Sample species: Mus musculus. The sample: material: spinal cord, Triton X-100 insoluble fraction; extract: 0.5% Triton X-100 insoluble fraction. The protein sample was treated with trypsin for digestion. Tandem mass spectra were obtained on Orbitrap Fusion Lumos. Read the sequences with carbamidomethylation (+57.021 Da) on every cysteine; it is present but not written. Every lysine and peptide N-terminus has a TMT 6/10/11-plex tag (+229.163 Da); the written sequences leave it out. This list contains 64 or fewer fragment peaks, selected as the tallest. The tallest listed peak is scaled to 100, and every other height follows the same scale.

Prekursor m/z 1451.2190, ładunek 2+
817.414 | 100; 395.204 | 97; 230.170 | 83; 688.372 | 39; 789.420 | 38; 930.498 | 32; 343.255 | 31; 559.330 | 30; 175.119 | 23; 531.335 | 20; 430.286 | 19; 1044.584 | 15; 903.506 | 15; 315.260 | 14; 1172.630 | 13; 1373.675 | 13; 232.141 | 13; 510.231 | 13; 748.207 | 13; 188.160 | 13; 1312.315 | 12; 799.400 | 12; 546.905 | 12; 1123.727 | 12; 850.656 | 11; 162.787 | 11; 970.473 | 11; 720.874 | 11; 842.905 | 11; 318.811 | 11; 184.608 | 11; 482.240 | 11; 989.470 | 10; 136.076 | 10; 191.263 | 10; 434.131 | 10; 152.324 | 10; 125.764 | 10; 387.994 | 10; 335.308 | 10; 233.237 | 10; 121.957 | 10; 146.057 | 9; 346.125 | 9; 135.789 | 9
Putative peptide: LSEEEILENQDLFLTSEATDYGR (firm)
Modified residues: only the fixed ones | Precursor mass error: +3.6 ppm | Matched intensity: 66% | Bonds covered: 11 of 22 | Protein's organism: Mus musculus | Order taken from the database: L7-E8, N9-T19
Fragment matches:
* 817.41 = b5
* 395.20 = y3
* 230.17 = intact tag
* 688.37 = b4
* 789.42 = a5
* 930.50 = b6
* 343.26 = b1
* 559.33 = b3
* 175.12 = y1
* 531.34 = a3
* 430.29 = b2
* 315.26 = a1
* 1172.63 = b8
* 232.14 = y2
* 510.23 = y4
* 799.40 = b5-H2O
* 136.08 = imm. Y
* 346.13 = internal-SEE